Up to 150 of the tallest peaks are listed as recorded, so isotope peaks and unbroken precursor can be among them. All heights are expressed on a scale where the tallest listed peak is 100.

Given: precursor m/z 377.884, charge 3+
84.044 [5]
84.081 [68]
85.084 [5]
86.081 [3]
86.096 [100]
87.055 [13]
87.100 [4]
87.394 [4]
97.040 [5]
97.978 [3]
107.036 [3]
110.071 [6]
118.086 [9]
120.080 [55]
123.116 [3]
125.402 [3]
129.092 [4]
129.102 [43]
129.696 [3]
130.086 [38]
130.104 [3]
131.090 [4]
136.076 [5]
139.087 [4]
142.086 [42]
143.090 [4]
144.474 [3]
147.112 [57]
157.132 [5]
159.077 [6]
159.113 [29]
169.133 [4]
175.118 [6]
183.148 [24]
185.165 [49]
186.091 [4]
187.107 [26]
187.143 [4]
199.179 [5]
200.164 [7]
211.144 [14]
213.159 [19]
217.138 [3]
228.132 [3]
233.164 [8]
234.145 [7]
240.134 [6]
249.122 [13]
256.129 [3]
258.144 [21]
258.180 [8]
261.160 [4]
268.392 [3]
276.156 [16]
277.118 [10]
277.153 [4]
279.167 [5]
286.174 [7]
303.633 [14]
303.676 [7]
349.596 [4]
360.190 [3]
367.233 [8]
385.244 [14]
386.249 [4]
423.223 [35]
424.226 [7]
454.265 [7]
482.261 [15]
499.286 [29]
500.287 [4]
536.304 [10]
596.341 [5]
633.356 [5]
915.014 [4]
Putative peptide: K(+58.01)VVNPLFEK
Certainty: leaning
Measured neutral mass: 1130.630 Da
Ions assigned: 147.11 y1+; 276.16 y2+; 423.22 y3+; 536.30 y4+; 633.36 y5+; 286.17 b2+; 385.24 b3+; 499.29 b4+; 596.34 b5+; 129.10 y1-H2O+; 130.09 y1-NH3+; 258.14 y2-H2O+; 367.23 b3-H2O+; 482.26 b4-NH3+; 159.11 a1+; 258.18 a2+; 183.15 int PL-CO; 211.14 int PL; 233.16 int LF-CO; 249.12 int FE-CO; 261.16 int LF; 277.12 int FE; 84.04 imm. E-H2O; 84.08 imm. K-NH3; 86.10 imm. L/I; 87.06 imm. N; 120.08 imm. F; 85.08 imm. K-NH3 isotope; 87.10 imm. L/I isotope; 130.10 y1-H2O+ isotope; 131.09 y1-NH3+ isotope; 386.25 b3+ isotope; 424.23 y3+ isotope; 500.29 b4+ isotope

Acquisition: Species in the dataset: Caenorhabditis elegans and Homo sapiens. Enzyme used for proteolysis: trypsin. Fragmentation by HCD; spectra measured on Q Exactive HF.